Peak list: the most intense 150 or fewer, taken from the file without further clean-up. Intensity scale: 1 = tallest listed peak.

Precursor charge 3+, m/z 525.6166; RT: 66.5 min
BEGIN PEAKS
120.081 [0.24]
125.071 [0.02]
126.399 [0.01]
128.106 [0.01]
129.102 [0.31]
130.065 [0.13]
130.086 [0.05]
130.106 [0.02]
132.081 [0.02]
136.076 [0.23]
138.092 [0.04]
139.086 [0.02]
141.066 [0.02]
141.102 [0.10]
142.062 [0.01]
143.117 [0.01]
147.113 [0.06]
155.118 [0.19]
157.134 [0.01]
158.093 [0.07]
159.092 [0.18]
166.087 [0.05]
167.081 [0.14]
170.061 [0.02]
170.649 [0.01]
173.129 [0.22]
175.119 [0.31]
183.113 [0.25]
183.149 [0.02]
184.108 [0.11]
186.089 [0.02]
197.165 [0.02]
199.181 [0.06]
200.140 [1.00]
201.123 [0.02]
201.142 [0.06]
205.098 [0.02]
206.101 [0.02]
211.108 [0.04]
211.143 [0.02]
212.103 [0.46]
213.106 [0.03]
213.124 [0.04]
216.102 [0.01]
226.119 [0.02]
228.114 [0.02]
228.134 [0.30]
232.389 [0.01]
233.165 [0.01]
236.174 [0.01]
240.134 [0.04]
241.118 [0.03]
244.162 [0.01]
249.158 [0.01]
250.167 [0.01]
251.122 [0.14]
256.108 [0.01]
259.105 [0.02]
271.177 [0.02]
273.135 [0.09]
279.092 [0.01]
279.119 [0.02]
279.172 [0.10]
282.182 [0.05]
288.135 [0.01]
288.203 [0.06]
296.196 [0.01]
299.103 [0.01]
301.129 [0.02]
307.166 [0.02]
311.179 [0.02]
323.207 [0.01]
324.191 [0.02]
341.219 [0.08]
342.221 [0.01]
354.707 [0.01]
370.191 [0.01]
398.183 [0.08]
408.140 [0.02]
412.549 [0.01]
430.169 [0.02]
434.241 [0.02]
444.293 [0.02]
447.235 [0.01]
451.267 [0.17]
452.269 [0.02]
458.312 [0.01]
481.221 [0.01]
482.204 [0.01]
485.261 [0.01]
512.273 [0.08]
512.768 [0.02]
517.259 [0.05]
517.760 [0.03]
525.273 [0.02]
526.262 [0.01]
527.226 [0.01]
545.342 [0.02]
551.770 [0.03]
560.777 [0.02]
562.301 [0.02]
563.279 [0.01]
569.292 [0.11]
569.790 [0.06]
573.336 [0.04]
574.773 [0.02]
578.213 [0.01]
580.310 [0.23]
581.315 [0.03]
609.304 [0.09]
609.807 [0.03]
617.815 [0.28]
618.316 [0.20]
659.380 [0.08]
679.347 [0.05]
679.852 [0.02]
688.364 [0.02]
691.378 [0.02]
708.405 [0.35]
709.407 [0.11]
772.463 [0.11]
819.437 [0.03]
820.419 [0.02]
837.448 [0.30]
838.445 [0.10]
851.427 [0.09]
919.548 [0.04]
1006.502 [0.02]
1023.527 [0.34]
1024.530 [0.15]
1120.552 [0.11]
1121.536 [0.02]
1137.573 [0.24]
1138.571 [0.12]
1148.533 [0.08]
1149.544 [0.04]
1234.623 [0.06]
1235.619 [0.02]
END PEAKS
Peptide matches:
1. NLIPNWEKEYIR (firm, 99%)
PTMs: none | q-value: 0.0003 | Taxon: Treponema denticola | Residues whose order the peaks leave open: N1-L2
Ions assigned:
mz,ion
136.076,imm Y
158.093,y1-17
159.092,imm W
175.119,y1
183.149,int(IP-28)
184.108,int(PN-28)
200.140,a2
201.142,a2 iso1
211.108,b2-17
211.143,int(IP)
212.103,int(PN)
213.106,int(PN) iso1
228.134,b2
271.177,y2-17
273.135,int(NW-28)
288.203,y2
301.129,int(NW)
323.207,b3-18
324.191,b3-17
341.219,b3
342.221,b3 iso1
354.707,y5^2
398.183,int(PNW)
430.169,int(NWE)
434.241,y3-17
451.267,y3
452.269,y3 iso1
512.273,y7^2
527.226,int(PNWE)
560.777,y8-17^2
562.301,y4-18
563.279,y4-17
569.292,y8^2
569.790,y8^2 iso1
580.310,y4
581.315,y4 iso1
609.304,y9-17^2
609.807,y9-17^2 iso1
617.815,y9^2
618.316,y9^2 iso1
691.378,y5-17
708.405,y5
709.407,y5 iso1
819.437,y6-18
820.419,y6-17
837.448,y6
838.445,y6 iso1
1006.502,y7-17
1023.527,y7
1024.530,y7 iso1
1120.552,y8-17
1137.573,y8
1138.571,y8 iso1
1234.623,y9
1235.619,y9 iso1
Another precursor seems to contribute: SIYDEIVGR (2+), giving b2 201.123, y4 444.293, y5 573.336, y6 688.364, y7 851.427

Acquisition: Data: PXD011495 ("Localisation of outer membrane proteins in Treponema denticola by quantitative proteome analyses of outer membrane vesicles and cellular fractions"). The sample comes from Treponema denticola ATCC 35405. Sample details: strain: ATCC 35405. Proteins were cut into peptides with trypsin. Measured on Q Exactive (HCD).